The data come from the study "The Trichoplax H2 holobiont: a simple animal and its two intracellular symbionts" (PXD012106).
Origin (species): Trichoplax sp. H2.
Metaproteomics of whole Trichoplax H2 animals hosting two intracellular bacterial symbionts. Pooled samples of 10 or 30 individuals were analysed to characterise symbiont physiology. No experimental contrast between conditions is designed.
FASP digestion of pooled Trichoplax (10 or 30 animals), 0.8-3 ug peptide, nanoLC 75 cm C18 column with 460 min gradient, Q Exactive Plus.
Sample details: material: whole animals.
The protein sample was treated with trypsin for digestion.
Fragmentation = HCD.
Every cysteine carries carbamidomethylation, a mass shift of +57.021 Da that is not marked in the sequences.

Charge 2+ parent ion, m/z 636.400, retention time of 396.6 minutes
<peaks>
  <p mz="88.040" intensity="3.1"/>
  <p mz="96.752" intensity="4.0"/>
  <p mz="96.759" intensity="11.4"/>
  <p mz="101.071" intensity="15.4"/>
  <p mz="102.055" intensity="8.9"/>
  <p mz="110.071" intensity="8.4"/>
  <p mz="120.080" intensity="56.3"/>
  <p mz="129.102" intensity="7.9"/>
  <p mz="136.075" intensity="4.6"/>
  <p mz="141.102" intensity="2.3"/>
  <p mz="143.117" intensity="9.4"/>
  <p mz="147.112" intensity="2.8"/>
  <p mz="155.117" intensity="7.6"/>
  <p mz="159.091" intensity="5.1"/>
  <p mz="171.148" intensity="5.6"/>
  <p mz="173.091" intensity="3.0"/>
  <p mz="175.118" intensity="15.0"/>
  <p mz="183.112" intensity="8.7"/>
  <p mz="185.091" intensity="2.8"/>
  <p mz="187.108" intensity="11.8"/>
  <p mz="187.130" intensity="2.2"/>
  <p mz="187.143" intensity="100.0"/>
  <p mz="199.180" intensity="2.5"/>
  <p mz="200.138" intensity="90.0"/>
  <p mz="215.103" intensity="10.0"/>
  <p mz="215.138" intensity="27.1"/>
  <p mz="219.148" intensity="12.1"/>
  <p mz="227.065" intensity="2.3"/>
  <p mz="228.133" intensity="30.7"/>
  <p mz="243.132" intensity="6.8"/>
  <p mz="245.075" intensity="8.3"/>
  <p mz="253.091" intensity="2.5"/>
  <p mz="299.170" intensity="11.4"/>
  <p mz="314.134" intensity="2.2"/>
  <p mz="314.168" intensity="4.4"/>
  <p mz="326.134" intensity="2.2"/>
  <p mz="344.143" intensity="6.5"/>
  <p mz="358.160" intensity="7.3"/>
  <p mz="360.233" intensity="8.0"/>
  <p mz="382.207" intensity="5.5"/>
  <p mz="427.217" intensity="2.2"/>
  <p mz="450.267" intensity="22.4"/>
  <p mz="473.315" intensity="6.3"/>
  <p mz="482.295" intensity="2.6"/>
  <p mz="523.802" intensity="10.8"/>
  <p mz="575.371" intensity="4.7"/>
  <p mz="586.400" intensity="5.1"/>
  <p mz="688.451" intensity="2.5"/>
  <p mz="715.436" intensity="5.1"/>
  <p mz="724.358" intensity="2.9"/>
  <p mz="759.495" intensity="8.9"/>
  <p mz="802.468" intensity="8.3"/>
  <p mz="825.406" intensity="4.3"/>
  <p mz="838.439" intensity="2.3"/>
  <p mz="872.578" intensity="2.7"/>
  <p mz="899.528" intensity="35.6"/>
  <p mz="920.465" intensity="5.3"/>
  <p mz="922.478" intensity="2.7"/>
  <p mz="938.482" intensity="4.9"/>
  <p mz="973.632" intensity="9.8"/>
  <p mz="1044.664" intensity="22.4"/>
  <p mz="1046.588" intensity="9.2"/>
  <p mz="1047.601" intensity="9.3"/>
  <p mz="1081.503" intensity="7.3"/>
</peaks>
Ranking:
1) NIATLAITTLLK: 99%
PTMs: none | Monoisotopic mass: 1270.7860 Da | Share of listed intensity explained: 32% | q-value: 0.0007 | From protein: Coatomer subunit gamma (TRIADDRAFT_55337, B3RUL7) | Order not fixed by the main ion series: N1-I2
Peak annotations: 200.138 a2, 899.528 b9, 228.133 b2, 1044.664 y10, 299.170 b3, 973.632 y9, 759.495 y7, 129.102 y1-H2O, 382.207 b4-H2O, 575.371 y5, 147.112 y1, 872.578 y8, 688.451 y6